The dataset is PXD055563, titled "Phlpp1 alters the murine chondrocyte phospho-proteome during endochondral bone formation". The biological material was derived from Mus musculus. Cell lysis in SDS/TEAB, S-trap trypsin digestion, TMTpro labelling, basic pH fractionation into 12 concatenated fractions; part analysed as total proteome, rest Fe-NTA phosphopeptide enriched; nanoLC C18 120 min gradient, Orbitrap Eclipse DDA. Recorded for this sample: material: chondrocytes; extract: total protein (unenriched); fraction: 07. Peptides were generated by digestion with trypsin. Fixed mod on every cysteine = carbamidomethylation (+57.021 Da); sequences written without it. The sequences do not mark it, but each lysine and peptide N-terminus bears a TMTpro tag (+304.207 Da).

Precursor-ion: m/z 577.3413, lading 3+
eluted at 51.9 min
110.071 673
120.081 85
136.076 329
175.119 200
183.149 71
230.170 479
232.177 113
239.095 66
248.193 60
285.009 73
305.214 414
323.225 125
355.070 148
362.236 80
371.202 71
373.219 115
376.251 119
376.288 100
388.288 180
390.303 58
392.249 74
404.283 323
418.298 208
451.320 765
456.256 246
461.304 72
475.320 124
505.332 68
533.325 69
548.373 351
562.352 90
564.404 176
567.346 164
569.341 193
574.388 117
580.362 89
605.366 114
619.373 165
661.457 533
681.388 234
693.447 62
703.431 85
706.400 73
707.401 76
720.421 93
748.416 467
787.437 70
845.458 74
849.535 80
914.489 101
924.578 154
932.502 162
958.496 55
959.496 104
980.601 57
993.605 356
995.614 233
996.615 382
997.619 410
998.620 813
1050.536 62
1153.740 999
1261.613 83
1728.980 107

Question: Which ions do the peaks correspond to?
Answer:
m/z 451.320: y1+ +K
m/z 564.404: y2+ +I
m/z 661.457: y3+ +P
m/z 418.298: b1+ +L
m/z 475.320: b2+ +G
m/z 562.352: b3+ +S
m/z 619.373: b4+ +G
m/z 748.416: b5+ +E
m/z 932.502: b7+ +PS
m/z 914.489: b7-H2O+
m/z 390.303: a1+
m/z 720.421: a5+
m/z 110.071: imm. H
m/z 305.214: intact tag

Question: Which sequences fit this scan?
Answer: {"LGSGEPSHPIK": "99%"}

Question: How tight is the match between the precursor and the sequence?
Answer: With a calculated m/z of 577.3413, the error comes to +0.1 ppm.

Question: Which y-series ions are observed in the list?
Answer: y1, y2 and y3.